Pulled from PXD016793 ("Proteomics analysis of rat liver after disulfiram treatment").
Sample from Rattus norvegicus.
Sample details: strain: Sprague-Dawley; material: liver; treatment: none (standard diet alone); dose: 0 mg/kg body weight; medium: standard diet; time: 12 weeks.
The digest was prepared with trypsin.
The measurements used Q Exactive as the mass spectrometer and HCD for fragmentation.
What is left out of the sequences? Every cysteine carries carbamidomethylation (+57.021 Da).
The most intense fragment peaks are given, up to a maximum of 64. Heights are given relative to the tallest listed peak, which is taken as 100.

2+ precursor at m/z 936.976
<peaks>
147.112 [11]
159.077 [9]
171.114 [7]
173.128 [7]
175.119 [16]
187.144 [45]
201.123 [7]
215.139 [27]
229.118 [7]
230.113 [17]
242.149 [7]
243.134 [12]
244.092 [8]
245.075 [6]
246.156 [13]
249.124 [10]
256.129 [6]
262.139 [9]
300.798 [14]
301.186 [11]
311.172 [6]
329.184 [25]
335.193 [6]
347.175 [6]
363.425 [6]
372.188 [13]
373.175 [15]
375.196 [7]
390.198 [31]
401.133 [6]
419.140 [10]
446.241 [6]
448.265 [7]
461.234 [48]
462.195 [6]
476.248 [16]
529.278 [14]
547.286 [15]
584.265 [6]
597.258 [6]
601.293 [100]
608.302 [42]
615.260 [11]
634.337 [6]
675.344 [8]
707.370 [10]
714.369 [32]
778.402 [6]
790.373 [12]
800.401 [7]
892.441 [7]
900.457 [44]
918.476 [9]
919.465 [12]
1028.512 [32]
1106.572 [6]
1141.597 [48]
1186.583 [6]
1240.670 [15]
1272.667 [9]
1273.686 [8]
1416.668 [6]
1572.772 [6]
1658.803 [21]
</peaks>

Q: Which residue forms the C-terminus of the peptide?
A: Arginine [R].

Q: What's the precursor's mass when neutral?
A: 1871.937 Da, obtained as 2 × (m/z − 1.00728).

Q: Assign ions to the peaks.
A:
601.29	y(5)
1141.60	y(9)
187.14	a(2)
900.46	y(7)
714.37	y(6)
1028.51	y(8)
215.14	b(2)
1658.80	y(14)
175.12	y(1)
1240.67	y(10)
246.16	y(2)
615.26	b(6)-H2O
419.14	internal SSDE
242.15	internal LQ
375.20	y(3)
173.13	internal IS-CO
201.12	internal IS
229.12	internal EV
584.27	y(5)-NH3
245.08	internal DE

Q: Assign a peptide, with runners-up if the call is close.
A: TISSDEVLQWLPEEAR (high, 99%)